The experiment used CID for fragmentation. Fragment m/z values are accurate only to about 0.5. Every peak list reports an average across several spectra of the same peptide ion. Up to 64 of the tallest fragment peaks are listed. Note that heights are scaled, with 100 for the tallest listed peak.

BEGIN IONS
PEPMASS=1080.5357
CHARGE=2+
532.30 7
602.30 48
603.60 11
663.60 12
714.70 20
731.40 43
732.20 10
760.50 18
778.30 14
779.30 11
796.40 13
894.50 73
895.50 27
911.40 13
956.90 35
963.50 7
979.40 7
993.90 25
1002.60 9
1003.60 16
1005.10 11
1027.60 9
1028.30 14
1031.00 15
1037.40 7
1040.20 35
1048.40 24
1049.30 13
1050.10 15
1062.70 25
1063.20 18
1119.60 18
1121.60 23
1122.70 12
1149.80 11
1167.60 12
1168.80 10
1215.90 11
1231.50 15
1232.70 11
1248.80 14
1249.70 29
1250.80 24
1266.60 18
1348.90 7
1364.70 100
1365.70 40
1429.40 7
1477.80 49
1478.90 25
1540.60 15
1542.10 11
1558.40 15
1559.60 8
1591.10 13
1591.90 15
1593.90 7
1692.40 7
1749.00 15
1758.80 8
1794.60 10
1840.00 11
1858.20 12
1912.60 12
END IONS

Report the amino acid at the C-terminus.
Arginine [R].

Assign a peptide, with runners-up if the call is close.
TM[+15.9949]YGTLIDQQVYESLVQR
P(correct): 99%

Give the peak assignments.
602.30 is y5, 731.40 is y6, 778.30 is b7-H2O, 796.40 is b7, 894.50 is y7, 895.50 is y7 M+1, 911.40 is b8, 956.90 is y16++, 1121.60 is y9, 1122.70 is y9 M+1, 1167.60 is b10, 1249.70 is y10, 1250.80 is y10 M+1, 1266.60 is b11, 1364.70 is y11, 1365.70 is y11 M+1, 1477.80 is y12, 1478.90 is y12 M+1, 1749.00 is y15, 1758.80 is b15, 1840.00 is b16-H2O

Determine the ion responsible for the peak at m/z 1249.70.
Identity of m/z 1249.70: y10 - the last 10 residues (QQVYESLVQR), charge 1+.

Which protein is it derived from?
TBC domain-containing protein C215.01 (SPBC215.01, O43048), residues 343 to 360.